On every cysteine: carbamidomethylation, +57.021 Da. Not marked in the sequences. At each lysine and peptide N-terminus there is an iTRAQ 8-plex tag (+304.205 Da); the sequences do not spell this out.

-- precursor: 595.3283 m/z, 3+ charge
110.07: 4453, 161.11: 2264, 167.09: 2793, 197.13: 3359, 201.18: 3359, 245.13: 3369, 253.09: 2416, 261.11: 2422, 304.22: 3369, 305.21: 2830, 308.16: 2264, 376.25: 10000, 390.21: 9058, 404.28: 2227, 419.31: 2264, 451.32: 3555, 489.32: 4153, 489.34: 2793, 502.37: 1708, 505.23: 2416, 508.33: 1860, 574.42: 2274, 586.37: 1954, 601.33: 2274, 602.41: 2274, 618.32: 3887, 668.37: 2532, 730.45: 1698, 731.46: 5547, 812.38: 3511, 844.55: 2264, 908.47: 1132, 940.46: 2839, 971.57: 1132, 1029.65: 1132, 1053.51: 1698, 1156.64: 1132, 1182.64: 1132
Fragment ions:
m/z 167.09: y3^2
m/z 390.21: y4
m/z 505.23: y5
m/z 618.32: y6
m/z 812.38: y8
m/z 940.46: y9
m/z 376.25: b1
m/z 489.34: b2
m/z 602.41: b3
m/z 731.46: b4
m/z 844.55: b5
m/z 245.13: y2-NH3
m/z 574.42: a3
m/z 305.21: tag ion
Likeliest peptide: ALLELQGHLDGASR (confidence 99%)
Modified residues: only the fixed ones; Molecular formula: C70[13C]7H130N23[15N]O24; Cleavages seen: 10 of 13; Residues whose order the peaks leave open: G7-H8, A12-R14

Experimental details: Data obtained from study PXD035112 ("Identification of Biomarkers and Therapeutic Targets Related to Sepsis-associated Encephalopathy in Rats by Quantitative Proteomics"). The sample analysed here came from Rattus norvegicus. Conditions of this sample: strain: Sprague-Dawley; material: whole brain tissue; time: 24 h after surgery; mixed groups: cecal ligation and puncture sepsis and sham surgery. Digestion enzyme: trypsin. Source instrument: TripleTOF 5600.